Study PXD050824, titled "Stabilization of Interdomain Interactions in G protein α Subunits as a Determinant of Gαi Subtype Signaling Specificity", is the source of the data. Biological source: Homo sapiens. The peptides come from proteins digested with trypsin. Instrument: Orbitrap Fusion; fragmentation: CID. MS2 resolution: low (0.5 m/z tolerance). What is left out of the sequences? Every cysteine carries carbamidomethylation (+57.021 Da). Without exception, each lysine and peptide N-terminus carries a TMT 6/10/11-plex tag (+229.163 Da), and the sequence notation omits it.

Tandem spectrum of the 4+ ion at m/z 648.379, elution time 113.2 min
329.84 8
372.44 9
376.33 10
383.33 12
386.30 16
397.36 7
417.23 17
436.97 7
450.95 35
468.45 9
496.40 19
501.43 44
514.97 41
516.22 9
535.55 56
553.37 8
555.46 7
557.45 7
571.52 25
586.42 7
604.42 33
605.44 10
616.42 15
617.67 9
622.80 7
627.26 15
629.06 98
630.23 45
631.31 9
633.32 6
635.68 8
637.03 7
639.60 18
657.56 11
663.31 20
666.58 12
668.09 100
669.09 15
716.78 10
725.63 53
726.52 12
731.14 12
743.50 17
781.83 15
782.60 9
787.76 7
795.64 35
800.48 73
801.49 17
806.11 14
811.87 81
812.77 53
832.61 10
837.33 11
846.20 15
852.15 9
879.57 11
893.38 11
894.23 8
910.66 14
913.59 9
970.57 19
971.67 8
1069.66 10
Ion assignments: 376.33 y1; 604.42 y3; 501.43 y7^2; 639.60 y9^2; 668.09 y10^2; 725.63 y11^2; 781.83 y12^2; 846.20 y13^2; 910.66 y14^2; 329.84 b2^2; 386.30 b3^2; 450.95 b4^2; 514.97 b5^2; 571.52 b6^2; 629.06 b7^2; 657.56 b8^2; 731.14 b9^2; 795.64 b10^2; 852.15 b11^2; 586.42 y3-H2O; 743.50 a3 or y4-NH3; 605.44 y3 M+1
Leading candidate: KALEQLN(deam)GFELAGRPMK - 98%
Modified residues: deamidation on N7
Molecular formula: C108[13C]12H199N26[15N]3O31S
Source protein: RNA-binding protein 39 (RBM39, Q14498)
Location: 306-322
Species: Homo sapiens